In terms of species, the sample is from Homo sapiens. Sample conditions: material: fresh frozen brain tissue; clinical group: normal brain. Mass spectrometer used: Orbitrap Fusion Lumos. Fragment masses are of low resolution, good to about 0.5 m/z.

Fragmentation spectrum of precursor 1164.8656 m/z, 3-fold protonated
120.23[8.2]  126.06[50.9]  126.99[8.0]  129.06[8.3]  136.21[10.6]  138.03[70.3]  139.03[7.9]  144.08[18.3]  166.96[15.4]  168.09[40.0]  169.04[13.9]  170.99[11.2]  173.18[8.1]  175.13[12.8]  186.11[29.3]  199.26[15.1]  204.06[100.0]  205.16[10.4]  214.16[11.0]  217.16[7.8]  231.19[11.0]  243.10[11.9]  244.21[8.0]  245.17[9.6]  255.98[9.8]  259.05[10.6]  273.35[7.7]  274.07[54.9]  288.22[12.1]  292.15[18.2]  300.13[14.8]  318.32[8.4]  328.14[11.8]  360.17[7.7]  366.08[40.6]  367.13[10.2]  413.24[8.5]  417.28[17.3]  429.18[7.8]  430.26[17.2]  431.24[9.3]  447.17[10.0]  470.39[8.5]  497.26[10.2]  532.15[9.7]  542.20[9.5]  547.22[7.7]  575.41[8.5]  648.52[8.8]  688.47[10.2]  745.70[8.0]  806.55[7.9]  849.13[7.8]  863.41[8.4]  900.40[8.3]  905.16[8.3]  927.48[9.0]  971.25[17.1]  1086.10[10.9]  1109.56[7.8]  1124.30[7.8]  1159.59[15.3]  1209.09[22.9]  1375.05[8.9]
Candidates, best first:
1. STEESLSEDVFTESELSPIREELVS[Phospho]SDELR, moderate
2. STEESLSEDVFTESELSPIREELVSS[Phospho]DELR, very weak
Too few site-determining ions to place the modification firmly.
Protein: Oxidation resistance protein 1 (OXR1, Q8N573) | Measured neutral mass: 3491.575 Da
Interpreted peaks for the leading candidate:
120.23[8.2] [imm(F)]  126.06[50.9] [n/a]  126.99[8.0] [n/a]  129.06[8.3] [n/a]  136.21[10.6] [n/a]  138.03[70.3] [n/a]  139.03[7.9] [n/a]  144.08[18.3] [n/a]  166.96[15.4] [n/a]  168.09[40.0] [n/a]  169.04[13.9] [n/a]  170.99[11.2] [n/a]  173.18[8.1] [n/a]  175.13[12.8] [y1]  186.11[29.3] [n/a]  199.26[15.1] [n/a]  204.06[100.0] [n/a]  205.16[10.4] [n/a]  214.16[11.0] [n/a]  217.16[7.8] [n/a]  231.19[11.0] [n/a]  243.10[11.9] [n/a]  244.21[8.0] [n/a]  245.17[9.6] [n/a]  255.98[9.8] [n/a]  259.05[10.6] [n/a]  273.35[7.7] [n/a]  274.07[54.9] [n/a]  288.22[12.1] [y2]  292.15[18.2] [n/a]  300.13[14.8] [b3-H2O]  318.32[8.4] [b3]  328.14[11.8] [n/a]  360.17[7.7] [n/a]  366.08[40.6] [n/a]  367.13[10.2] [n/a]  413.24[8.5] [n/a]  417.28[17.3] [y3]  429.18[7.8] [b4-H2O]  430.26[17.2] [n/a]  431.24[9.3] [n/a]  447.17[10.0] [b4]  470.39[8.5] [n/a]  497.26[10.2] [n/a]  532.15[9.7] [y4]  542.20[9.5] [n/a]  547.22[7.7] [n/a]  575.41[8.5] [n/a]  648.52[8.8] [n/a]  688.47[10.2] [y6-H3PO4]  745.70[8.0] [n/a]  806.55[7.9] [n/a]  849.13[7.8] [n/a]  863.41[8.4] [b8]  900.40[8.3] [y8-H3PO4]  905.16[8.3] [n/a]  927.48[9.0] [n/a]  971.25[17.1] [y17-H3PO4 2+]  1086.10[10.9] [y19-H3PO4 2+]  1109.56[7.8] [y9-H2O]  1124.30[7.8] [n/a]  1159.59[15.3] [n/a]  1209.09[22.9] [n/a]  1375.05[8.9] [n/a]